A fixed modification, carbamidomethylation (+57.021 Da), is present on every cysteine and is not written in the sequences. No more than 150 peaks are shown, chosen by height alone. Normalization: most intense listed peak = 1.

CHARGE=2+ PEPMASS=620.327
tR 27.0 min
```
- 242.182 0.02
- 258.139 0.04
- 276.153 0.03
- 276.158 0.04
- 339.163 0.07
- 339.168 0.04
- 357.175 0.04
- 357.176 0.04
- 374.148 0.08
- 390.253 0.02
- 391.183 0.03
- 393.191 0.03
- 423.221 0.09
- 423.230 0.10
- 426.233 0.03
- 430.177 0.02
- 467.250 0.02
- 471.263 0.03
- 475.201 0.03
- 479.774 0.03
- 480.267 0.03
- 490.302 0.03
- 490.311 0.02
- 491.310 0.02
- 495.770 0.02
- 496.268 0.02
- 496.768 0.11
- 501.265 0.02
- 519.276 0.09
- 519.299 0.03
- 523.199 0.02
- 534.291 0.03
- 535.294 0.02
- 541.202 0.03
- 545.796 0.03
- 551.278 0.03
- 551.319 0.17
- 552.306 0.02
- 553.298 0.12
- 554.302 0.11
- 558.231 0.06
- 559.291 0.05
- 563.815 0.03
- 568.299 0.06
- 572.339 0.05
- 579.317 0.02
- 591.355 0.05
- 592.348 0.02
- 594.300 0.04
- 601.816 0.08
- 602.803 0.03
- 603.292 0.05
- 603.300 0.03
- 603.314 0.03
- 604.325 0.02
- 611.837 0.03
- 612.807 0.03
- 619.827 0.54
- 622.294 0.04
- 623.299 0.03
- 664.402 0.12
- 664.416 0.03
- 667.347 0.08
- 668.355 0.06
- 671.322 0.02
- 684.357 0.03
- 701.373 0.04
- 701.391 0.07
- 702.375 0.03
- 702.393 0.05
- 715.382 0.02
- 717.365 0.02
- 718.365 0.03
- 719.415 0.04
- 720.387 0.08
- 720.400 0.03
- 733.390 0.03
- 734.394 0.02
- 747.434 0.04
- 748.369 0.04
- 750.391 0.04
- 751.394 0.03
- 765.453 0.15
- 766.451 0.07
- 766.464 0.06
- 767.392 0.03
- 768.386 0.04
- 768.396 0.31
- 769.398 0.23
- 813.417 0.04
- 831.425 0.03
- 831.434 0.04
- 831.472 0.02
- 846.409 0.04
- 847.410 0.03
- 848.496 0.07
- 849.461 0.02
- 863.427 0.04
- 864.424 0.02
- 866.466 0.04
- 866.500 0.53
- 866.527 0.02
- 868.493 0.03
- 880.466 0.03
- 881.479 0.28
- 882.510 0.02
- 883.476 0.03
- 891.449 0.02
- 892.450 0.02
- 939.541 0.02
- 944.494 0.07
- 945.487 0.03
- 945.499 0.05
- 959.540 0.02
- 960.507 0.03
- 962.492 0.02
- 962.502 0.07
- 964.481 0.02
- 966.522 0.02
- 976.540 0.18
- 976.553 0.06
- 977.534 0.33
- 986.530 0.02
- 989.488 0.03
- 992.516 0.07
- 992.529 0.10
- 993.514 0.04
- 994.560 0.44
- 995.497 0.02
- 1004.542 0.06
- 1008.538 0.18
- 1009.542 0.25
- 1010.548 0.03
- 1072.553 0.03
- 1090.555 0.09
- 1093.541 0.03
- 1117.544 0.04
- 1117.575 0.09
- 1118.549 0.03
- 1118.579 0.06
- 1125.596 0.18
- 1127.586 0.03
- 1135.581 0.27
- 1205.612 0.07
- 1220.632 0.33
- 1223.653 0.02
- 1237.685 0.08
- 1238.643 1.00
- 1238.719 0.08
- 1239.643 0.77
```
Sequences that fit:
1. NMQTTLKFEK, 0.99
Mods: none | Formula: C54H90N14O17S | Bond coverage: 9 of 9 | Observed mass: 1238.639 Da | Residues whose order the peaks leave open: none
Peak labels: 276.153 y2+, 423.221 y3+, 551.319 y4+, 664.402 y5+, 765.453 y6+, 866.500 y7+, 994.560 y8+, 1125.596 y9+, 374.148 b3+, 475.201 b4+, 964.481 b8+, 1093.541 b9+, 534.291 y4-NH3+, 747.434 y6-H2O+, 848.496 y7-H2O+, 849.461 y7-NH3+, 976.540 y8-H2O+, 977.534 y8-NH3+, 558.231 b5-H2O+, 671.322 b6-H2O+, 1239.643 precursor+, 490.302 internal TLKF, 535.294 y4-NH3+ 13C, 766.451 y6+ 13C
Further peaks fit a co-eluting peptide: EVQLTFKDEK [z=2] - 276.158 y2+, 357.176 b3+, 391.183 y3+, 519.276 y4+, 767.392 y6+, 1008.538 y8+

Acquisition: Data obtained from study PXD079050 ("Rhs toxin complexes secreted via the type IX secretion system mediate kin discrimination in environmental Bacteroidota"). organism=Chryseobacterium nematophagum. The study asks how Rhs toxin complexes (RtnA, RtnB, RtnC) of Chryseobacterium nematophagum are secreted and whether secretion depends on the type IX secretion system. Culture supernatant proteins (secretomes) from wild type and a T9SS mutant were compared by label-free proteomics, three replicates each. Sample details: material: culture supernatant (secreted proteins); time: overnight culture; extract: TCA precipitation. Digestion enzyme: trypsin. Instrument used: timsTOF HT.